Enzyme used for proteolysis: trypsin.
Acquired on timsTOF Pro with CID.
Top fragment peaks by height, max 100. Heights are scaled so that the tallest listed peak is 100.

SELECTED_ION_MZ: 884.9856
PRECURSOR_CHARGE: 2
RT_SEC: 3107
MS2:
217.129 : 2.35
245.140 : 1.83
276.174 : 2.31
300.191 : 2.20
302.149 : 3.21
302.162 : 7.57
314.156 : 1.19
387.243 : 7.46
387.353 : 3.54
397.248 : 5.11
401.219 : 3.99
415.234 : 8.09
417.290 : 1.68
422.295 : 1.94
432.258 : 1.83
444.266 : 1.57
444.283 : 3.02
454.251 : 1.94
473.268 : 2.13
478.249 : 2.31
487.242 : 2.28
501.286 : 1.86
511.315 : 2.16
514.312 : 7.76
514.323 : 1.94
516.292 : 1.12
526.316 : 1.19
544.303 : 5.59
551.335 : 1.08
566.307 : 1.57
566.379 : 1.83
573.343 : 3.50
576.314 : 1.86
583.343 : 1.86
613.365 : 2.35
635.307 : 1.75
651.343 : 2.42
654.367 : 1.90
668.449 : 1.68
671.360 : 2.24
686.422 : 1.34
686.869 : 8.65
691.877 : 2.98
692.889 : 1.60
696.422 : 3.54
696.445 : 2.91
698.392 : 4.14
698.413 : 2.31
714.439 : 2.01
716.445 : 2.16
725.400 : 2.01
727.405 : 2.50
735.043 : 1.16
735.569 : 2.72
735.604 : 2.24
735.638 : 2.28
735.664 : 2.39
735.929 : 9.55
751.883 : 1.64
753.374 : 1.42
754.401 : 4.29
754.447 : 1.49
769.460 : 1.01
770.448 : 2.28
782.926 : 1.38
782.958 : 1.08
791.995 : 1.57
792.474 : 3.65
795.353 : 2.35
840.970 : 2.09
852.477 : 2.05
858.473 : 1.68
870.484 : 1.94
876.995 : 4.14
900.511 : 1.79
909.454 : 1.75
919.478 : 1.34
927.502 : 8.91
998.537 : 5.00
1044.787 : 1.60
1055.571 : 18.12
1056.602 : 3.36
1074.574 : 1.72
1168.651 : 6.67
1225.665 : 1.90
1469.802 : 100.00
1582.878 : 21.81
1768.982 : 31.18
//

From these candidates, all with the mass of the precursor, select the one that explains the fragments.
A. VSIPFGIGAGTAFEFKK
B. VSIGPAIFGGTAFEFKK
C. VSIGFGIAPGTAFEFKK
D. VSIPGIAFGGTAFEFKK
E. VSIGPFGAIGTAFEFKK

A - VSIPFGIGAGTAFEFKK.

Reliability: high, 99%
Matched peaks:
1469.802  y14
1768.982  precursor
1582.878  y15
1055.571  y10
927.502  y8
686.869  y13++
1168.651  y11
544.303  b5
397.248  b4
998.537  y9
698.392  y5
696.422  b7-H2O
276.174  internal FK
300.191  b3
852.477  y7-H2O
870.484  y7
1225.665  y12
576.314  y11-NH3++
782.926  y15-H2O++
526.316  b5-H2O